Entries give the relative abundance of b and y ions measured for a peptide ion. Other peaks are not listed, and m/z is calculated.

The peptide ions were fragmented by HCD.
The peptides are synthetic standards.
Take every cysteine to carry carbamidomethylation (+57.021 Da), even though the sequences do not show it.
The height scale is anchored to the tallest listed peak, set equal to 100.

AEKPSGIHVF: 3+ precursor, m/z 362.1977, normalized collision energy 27
Masse 166.086 Int. 19 [y1]
Masse 201.087 Int. 8 [b2]
Masse 265.155 Int. 13 [y2]
Masse 378.706 Int. 24 [y7^2]
Masse 402.214 Int. 23 [y3]
Masse 410.719 Int. 14 [b8^2]
Masse 442.753 Int. 24 [y8^2]
Masse 507.274 Int. 8 [y9^2]
Masse 515.298 Int. 2 [y4]
Masse 570.288 Int. 2 [b6]
Masse 572.319 Int. 10 [y5]
Masse 659.351 Int. 17 [y6]
Masse 683.372 Int. 13 [b7]
Masse 756.404 Int. 100 [y7]

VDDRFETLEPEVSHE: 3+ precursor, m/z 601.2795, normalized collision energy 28
Masse 148.060 Int. 5 [y1]
Masse 215.103 Int. 2 [b2]
Masse 285.119 Int. 12 [y2]
Masse 349.161 Int. 93 [y6^2]
Masse 372.151 Int. 18 [y3]
Masse 381.674 Int. 2 [b6^2]
Masse 432.198 Int. 7 [b7^2]
Masse 471.220 Int. 13 [y4]
Masse 486.231 Int. 2 [b4]
Masse 488.740 Int. 5 [b8^2]
Masse 553.262 Int. 5 [b9^2]
Masse 600.262 Int. 10 [y5]
Masse 633.299 Int. 2 [b5]
Masse 697.315 Int. 100 [y6]
Masse 762.342 Int. 12 [b6]
Masse 794.368 Int. 3 [y13^2]
Masse 826.358 Int. 10 [y7]
Masse 851.881 Int. 5 [y14^2]
Masse 863.389 Int. 31 [b7]
Masse 939.442 Int. 2 [y8]
Masse 976.473 Int. 24 [b8]
Masse 1105.516 Int. 29 [b9]

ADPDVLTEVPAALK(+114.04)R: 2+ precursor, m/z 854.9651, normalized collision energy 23
Masse 175.119 Int. 3 [y1]
Masse 399.151 Int. 4 [b4]
Masse 417.257 Int. 3 [y2]
Masse 498.219 Int. 28 [b5]
Masse 530.341 Int. 2 [y3]
Masse 601.378 Int. 3 [y4]
Masse 606.359 Int. 1 [y10^2]
Masse 611.304 Int. 28 [b6]
Masse 655.893 Int. 3 [y11^2]
Masse 672.415 Int. 2 [y5]
Masse 712.351 Int. 12 [b7]
Masse 761.933 Int. 60 [y13^2]
Masse 769.468 Int. 100 [y6]
Masse 819.446 Int. 1 [y14^2]
Masse 841.394 Int. 20 [b8]
Masse 868.536 Int. 30 [y7]
Masse 940.462 Int. 42 [b9]
Masse 997.579 Int. 25 [y8]
Masse 1098.627 Int. 44 [y9]
Masse 1108.552 Int. 1 [b11]
Masse 1179.589 Int. 1 [b12]
Masse 1211.711 Int. 35 [y10]
Masse 1310.779 Int. 2 [y11]
Masse 1425.806 Int. 1 [y12]
Masse 1534.811 Int. 2 [b14]